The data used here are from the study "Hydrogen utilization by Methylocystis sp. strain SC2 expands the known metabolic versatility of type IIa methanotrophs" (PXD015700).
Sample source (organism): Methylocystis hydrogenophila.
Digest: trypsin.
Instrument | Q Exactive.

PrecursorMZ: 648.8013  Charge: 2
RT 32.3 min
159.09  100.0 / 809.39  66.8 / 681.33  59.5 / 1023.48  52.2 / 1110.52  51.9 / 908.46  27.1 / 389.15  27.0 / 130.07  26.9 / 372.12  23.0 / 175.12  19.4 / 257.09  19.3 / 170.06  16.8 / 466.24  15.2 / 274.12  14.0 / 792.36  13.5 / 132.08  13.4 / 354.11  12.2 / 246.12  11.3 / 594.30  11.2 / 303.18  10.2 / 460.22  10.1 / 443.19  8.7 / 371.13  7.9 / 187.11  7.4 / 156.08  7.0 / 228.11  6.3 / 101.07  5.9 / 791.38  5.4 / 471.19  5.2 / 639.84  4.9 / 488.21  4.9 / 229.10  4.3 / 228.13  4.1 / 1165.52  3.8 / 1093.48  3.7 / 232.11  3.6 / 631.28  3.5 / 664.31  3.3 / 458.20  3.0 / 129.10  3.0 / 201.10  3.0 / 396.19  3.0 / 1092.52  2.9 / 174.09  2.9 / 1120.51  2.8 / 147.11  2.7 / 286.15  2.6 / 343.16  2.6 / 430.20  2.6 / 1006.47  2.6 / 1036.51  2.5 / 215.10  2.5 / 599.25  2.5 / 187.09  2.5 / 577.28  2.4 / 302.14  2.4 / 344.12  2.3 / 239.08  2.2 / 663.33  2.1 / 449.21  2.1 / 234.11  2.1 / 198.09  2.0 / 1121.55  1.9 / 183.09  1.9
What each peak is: immonium Q 101.07; immonium W 159.09; y1 175.12; int DV-CO 187.11; int DV 215.10; int VQ 228.13; a2 246.12; b2 274.12; y2-NH3 286.15; int SDV 302.14; y2 303.18; int DVQ 343.16; b3-H2O 371.13; b3 389.15; y6-H2O++ 396.19; int SDVQ 430.20; y3-NH3 449.21; a4 460.22; y3 466.24; b4 488.21; y4-NH3 577.28; y4 594.30; b5-NH3 599.25; y5-H2O 663.33; y5-NH3 664.31; y5 681.33; y6-H2O 791.38; y6-NH3 792.36; y6 809.39; y7 908.46; y8 1023.48; y9 1110.52
Peptide: WSDVQSQYQR (very high)
Modified residues: none; Chemical formula: C56H81N17O19; Monoisotopic mass: 1295.5895 Da; Share of listed intensity explained: 73%; Bond coverage: 9 of 9; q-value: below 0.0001; Neutral mass: 1295.588 Da; Stretches of unproven order: none